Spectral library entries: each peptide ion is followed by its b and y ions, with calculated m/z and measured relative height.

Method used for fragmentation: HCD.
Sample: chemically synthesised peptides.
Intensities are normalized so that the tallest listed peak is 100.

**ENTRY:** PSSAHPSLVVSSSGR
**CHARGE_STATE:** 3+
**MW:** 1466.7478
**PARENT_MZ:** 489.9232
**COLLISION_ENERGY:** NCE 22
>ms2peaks
[175.1190, 5] "y1"
[185.0921, 12] "b2"
[232.1404, 3] "y2"
[247.1219, 5] "y5^2"
[296.6561, 15] "y6^2"
[319.1725, 10] "y3"
[332.6561, 27] "b7^2"
[346.1903, 3] "y7^2"
[389.1981, 50] "b8^2"
[406.2045, 29] "y4"
[438.7323, 89] "b9^2"
[480.2201, 50] "b5"
[488.2665, 49] "b10^2"
[493.2365, 100] "y5"
[494.7747, 73] "y10^2"
[531.7825, 15] "b11^2"
[563.3042, 6] "y11^2"
[575.2986, 12] "b12^2"
[592.3049, 83] "y6"
[642.3387, 32] "y13^2"
[685.8548, 47] "y14^2"
[691.3734, 26] "y7"
[777.3890, 14] "b8"
[804.4574, 14] "y8"
[876.4574, 25] "b9"
[988.5422, 6] "y10"
$$$$

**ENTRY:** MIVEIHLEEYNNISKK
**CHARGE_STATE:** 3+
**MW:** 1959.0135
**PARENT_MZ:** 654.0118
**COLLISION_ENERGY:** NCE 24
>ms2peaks
[147.1128, 1] "y1"
[245.1318, 18] "b2"
[344.2002, 2] "b3"
[362.2398, 1] "y3"
[433.7402, 1] "y7^2"
[473.2428, 1] "b4"
[589.3668, 1] "y5"
[619.3248, 1] "y10^2"
[687.8542, 4] "y11^2"
[703.4097, 1] "y6"
[723.3858, 1] "b6"
[744.3963, 6] "y12^2"
[799.8978, 1] "b13^2"
[808.9175, 16] "y13^2"
[858.4518, 100] "y14^2"
[866.4730, 1] "y7"
[914.9938, 18] "y15^2"
[995.5156, 1] "y8"
[1124.5582, 1] "y9"
[1237.6423, 1] "y10"
$$$$

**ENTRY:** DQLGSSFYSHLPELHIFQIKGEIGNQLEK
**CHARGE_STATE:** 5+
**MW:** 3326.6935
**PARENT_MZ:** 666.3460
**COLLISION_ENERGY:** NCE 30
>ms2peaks
[147.1128, 12] "y1"
[244.0928, 100] "b2"
[276.1554, 6] "y2"
[357.1768, 7] "b3"
[401.2269, 2] "y7^2"
[558.3064, 3] "y10^2"
[585.3247, 8] "y15^3"
[614.8484, 2] "y11^2"
[623.0194, 14] "y16^3"
[631.3409, 2] "y5"
[688.3624, 19] "y6"
[698.3845, 16] "y18^3"
[736.0792, 2] "y19^3"
[752.4119, 20] "y13^2"
[801.4465, 12] "y7"
[808.9540, 17] "y14^2"
[810.7762, 10] "y21^3"
[865.1306, 8] "y22^3"
[877.4834, 8] "y15^2"
[914.1534, 6] "y23^3"
[930.4891, 7] "y8"
[943.1641, 2] "y24^3"
[987.5106, 29] "y9"
[991.1819, 10] "y26^3"
[1047.0731, 35] "y18^2"
[1115.6055, 9] "y10"
$$$$

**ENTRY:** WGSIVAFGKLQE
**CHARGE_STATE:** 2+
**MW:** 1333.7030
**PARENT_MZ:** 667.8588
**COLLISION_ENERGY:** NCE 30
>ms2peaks
[148.0604, 10] "y1"
[244.1080, 46] "b2"
[276.1190, 16] "y2"
[331.1401, 100] "b3"
[361.1976, 1] "y6^2"
[389.2031, 9] "y3"
[444.2242, 21] "b4"
[530.3029, 3] "b10^2"
[543.2925, 14] "b5"
[574.3195, 68] "y5"
[594.3322, 1] "b11^2"
[614.3297, 6] "b6"
[721.3879, 59] "y6"
[761.3981, 3] "b7"
[792.4250, 90] "y7"
[818.4196, 1] "b8"
[891.4935, 62] "y8"
[946.5145, 2] "b9"
[1004.5775, 10] "y9"
[1059.5986, 6] "b10"
[1091.6095, 10] "y10"
[1148.6310, 16] "y11"
[1187.6571, 2] "b11"
$$$$

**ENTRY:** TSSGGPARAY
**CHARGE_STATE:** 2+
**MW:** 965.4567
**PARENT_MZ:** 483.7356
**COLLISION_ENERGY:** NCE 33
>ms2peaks
[182.0812, 7] "y1"
[189.0870, 26] "b2"
[253.1183, 2] "y2"
[289.1583, 23] "y5^2"
[317.6690, 9] "y6^2"
[346.1797, 1] "y7^2"
[389.6957, 2] "y8^2"
[393.1987, 1] "b9^2"
[409.2194, 5] "y3"
[480.2565, 8] "y4"
[577.3093, 42] "y5"
[634.3307, 28] "y6"
[691.3522, 56] "y7"
[714.3529, 2] "b8"
[778.3842, 100] "y8"
[785.3900, 1] "b9"
[865.4163, 15] "y9"
$$$$

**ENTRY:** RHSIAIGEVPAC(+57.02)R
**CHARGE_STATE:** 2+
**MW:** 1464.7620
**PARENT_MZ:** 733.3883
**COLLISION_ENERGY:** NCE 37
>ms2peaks
[175.1190, 100] "y1"
[432.7379, 13] "b8^2"
[503.2395, 35] "y4"
[565.3205, 17] "b5"
[602.3079, 62] "y5"
[678.4045, 20] "b6"
[788.3719, 25] "y7"
[864.4686, 91] "b8"
[901.4560, 14] "y8"
[963.5370, 44] "b9"
[972.4931, 40] "y9"
[1085.5771, 33] "y10"
[1172.6093, 48] "y11"
[1309.6681, 53] "y12"
$$$$

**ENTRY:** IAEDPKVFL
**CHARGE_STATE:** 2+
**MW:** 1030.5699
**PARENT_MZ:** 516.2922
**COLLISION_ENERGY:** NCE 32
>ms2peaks
[132.1019, 36] "y1"
[185.1284, 65] "b2"
[279.1703, 15] "y2"
[302.1969, 1] "y5^2"
[314.1711, 5] "b3"
[327.6765, 1] "b6^2"
[377.2107, 1] "b7^2"
[378.2387, 2] "y3"
[429.1980, 8] "b4"
[506.3337, 6] "y4"
[526.2507, 3] "b5"
[603.3865, 100] "y5"
[654.3457, 7] "b6"
[718.4134, 8] "y6"
[753.4141, 16] "b7"
[847.4560, 16] "y7"
[918.4931, 28] "y8"
$$$$

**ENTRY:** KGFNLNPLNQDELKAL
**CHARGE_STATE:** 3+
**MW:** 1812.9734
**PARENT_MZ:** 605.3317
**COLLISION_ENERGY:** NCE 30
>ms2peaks
[132.1019, 8] "y1"
[203.1390, 6] "y2"
[280.6632, 1] "b5^2"
[331.2340, 13] "y3"
[333.1921, 1] "b3"
[337.6847, 21] "b6^2"
[386.2110, 14] "b7^2"
[408.7267, 1] "y7^2"
[442.7531, 1] "b8^2"
[444.3181, 6] "y4"
[447.2350, 7] "b4"
[465.7482, 2] "y8^2"
[499.7745, 1] "b9^2"
[560.3191, 12] "b5"
[563.8038, 4] "b10^2"
[570.8166, 7] "y10^2"
[573.3607, 5] "y5"
[621.3173, 1] "b11^2"
[674.3621, 100] "b6"
[685.8386, 4] "b12^2"
[688.3876, 12] "y6"
[771.4148, 4] "b7"
[816.4462, 8] "y7"
[841.9467, 5] "b15^2"
[884.4988, 12] "b8"
[930.4891, 37] "y8"
[998.5418, 4] "b9"
[1140.6259, 2] "y10"
$$$$

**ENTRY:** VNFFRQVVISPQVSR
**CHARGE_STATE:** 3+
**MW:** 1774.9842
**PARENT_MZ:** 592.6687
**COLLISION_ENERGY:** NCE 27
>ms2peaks
[175.1190, 3] "y1"
[214.1186, 25] "b2"
[262.1510, 2] "y2"
[293.6690, 50] "y5^2"
[337.1850, 16] "y6^2"
[361.2194, 3] "y3"
[396.7112, 22] "b6^2"
[446.2454, 33] "b7^2"
[489.2780, 9] "y4"
[495.7796, 16] "b8^2"
[552.3217, 2] "b9^2"
[586.3307, 100] "y5"
[595.8376, 5] "b10^2"
[664.3566, 2] "b5"
[673.3628, 86] "y6"
[708.4095, 18] "y12^2"
[781.9437, 65] "y13^2"
[786.4468, 96] "y7"
[792.4152, 22] "b6"
[838.9652, 30] "y14^2"
[885.5153, 25] "y8"
[891.4835, 43] "b7"
[990.5519, 46] "b8"
[1103.6360, 13] "b9"
[1190.6681, 9] "b10"
$$$$

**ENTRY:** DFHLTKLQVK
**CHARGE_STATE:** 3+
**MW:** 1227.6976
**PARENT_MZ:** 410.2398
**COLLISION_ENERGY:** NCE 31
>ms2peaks
[147.1128, 95] "y1"
[246.1812, 22] "y2"
[358.7369, 13] "y6^2"
[374.2398, 19] "y3"
[400.1616, 45] "b3"
[415.2789, 29] "y7^2"
[483.8084, 100] "y8^2"
[487.3239, 58] "y4"
[513.2456, 16] "b4"
[557.3426, 13] "y9^2"
[614.2933, 17] "b5"
[615.4188, 16] "y5"
[716.4665, 28] "y6"
[829.5505, 13] "y7"
$$$$

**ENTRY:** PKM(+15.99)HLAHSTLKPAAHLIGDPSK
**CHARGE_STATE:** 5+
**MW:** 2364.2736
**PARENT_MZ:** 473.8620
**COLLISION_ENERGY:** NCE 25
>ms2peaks
[147.1128, 15] "y1"
[226.1550, 5] "b2"
[234.1448, 8] "y2"
[308.6687, 3] "y6^2"
[312.1703, 9] "b5^2"
[331.1976, 100] "y3"
[347.6889, 3] "b6^2"
[369.2049, 18] "y11^3"
[373.1904, 3] "b3"
[411.9032, 3] "y12^3"
[416.2184, 6] "b7^2"
[420.9009, 6] "b11^3"
[433.7402, 5] "y8^2"
[446.2245, 2] "y4"
[500.6099, 4] "b14^3"
[503.2460, 35] "y5"
[546.2962, 43] "b15^3"
[553.3036, 57] "y11^2"
[557.9774, 5] "y16^3"
[566.8002, 24] "b10^2"
[581.6564, 5] "y17^3"
[583.9909, 24] "b16^3"
[616.3301, 25] "y6"
[617.3511, 10] "y12^2"
[630.8477, 18] "b11^2"
[679.0350, 20] "b19^3"
[679.3741, 14] "b12^2"
[729.4141, 7] "y7"
$$$$